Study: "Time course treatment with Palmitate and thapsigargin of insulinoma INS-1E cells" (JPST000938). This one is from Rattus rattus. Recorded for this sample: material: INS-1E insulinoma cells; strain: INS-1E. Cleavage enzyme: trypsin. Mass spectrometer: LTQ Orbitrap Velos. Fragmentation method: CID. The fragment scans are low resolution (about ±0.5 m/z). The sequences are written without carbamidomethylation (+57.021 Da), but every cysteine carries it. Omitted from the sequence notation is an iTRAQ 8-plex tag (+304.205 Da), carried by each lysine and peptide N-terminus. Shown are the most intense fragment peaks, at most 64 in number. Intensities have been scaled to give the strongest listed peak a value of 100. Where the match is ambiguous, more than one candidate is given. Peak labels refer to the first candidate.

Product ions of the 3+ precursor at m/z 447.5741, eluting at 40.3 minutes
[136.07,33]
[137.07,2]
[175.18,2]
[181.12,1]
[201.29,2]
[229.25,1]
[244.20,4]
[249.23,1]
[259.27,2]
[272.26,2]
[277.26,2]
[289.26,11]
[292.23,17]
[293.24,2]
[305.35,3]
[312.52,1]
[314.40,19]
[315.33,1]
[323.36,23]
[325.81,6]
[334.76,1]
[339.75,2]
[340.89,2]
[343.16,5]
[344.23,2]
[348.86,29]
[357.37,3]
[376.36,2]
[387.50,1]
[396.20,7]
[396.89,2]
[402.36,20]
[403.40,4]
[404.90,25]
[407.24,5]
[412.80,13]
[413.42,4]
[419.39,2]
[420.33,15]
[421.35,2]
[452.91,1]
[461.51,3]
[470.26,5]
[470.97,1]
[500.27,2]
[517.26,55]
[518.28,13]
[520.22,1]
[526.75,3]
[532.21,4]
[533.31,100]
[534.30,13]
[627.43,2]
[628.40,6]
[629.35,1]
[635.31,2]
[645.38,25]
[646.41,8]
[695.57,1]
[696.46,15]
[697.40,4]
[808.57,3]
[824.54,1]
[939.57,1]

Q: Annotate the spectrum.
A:
533.31  b2
517.26  y4
136.07  Imm-Y
348.86  b3^2
645.38  y5
404.90  y6^2
323.36  y5^2
402.36  y3
314.40  y5-18^2
420.33  b1
696.46  b3
534.30  b2 M+1
412.80  b4^2
518.28  y4 M+1
289.26  y2
646.41  y5 M+1
628.40  y5-17
470.26  b5^2
403.40  y3 M+1
697.40  b3 M+1
808.57  y6
526.75  b6^2
500.27  y4-17
175.18  y1
272.26  y2-17
421.35  b1 M+1
939.57  b5
824.54  b4
629.35  y5-17 M+1

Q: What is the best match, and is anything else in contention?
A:
1) DIYQDLNR (secure)

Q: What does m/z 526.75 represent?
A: The ion b6^2 accounts for m/z 526.75: the first 6 residues (DIYQDL), charge 2+.

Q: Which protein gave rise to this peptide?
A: DNA mismatch repair protein Msh2 (Msh2, P54275, Rattus norvegicus), residues 236 to 243.